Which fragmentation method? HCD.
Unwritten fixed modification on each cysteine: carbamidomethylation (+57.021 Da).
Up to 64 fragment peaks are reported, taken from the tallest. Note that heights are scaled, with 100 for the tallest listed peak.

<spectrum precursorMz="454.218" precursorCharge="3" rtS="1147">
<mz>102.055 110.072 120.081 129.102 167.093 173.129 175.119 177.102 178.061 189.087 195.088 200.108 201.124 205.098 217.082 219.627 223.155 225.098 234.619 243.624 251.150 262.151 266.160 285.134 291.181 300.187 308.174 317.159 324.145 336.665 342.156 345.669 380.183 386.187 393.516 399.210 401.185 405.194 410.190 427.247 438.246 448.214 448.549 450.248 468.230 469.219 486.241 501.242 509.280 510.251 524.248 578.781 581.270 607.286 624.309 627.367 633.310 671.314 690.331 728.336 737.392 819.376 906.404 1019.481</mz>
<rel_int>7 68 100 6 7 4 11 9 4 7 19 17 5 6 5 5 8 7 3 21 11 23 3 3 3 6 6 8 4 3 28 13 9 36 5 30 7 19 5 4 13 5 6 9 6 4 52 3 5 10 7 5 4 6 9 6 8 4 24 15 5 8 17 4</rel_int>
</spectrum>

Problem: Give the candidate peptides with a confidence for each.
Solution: FGHLSEGFSHSR, 0.99

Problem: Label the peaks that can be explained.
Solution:
102.055  imm(E)
110.072  imm(H)
120.081  imm(F)
167.093  internal-GH-CO
173.129  internal-LS-CO
175.119  y1
177.102  a2
189.087  internal-SE-CO
195.088  internal-GH
200.108  y3++
201.124  internal-LS
205.098  b2
217.082  internal-SE
223.155  internal-HL-CO
225.098  internal-SH
234.619  y4-H2O++
243.624  y4++
251.150  internal-HL
262.151  y2
308.174  internal-GHL
317.159  y5++
324.145  b3-H2O
336.665  y6-H2O++
342.156  b3
345.669  y6++
386.187  y10+++
399.210  y3
401.185  y7-H2O++
405.194  y11+++
410.190  y7++
448.214  parent-H2O+++
448.549  parent-H2O+++ iso1
468.230  y4-H2O
469.219  y4-NH3
486.241  y4
501.242  y9-H2O++
510.251  y9++
578.781  y10++
607.286  y11++
633.310  y5
671.314  b6
690.331  y6
728.336  b7
819.376  y7
906.404  y8
1019.481  y9